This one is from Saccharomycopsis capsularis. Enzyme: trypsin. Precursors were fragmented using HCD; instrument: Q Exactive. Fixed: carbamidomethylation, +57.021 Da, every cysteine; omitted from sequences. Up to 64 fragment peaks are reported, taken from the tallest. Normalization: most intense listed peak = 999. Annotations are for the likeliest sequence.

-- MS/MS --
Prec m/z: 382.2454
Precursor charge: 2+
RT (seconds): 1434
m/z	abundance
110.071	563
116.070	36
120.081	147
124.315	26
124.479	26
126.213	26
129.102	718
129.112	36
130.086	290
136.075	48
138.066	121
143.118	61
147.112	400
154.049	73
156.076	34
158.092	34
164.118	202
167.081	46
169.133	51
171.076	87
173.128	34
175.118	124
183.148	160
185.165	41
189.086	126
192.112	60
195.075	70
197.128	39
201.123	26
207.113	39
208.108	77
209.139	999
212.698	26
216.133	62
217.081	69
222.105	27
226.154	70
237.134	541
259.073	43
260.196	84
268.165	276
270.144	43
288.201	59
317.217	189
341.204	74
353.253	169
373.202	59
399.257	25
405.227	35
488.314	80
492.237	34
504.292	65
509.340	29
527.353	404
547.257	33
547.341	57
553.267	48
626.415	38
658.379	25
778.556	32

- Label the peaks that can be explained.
  147.112 = y1, 260.196 = y2, 317.217 = y3, 527.353 = y5, 237.134 = b2, 504.292 = b5, 129.102 = y1-H2O, 130.086 = y1-NH3, 209.139 = a2, 169.133 = internal VP-CO, 197.128 = internal VP, 268.165 = internal PIG, 110.071 = immonium H

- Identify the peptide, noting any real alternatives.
  #1 HVPIGIK (prob. 0.98)

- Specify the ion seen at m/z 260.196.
  m/z 260.196 is due to y2, that is, the last 2 residues (IK), charge 1+.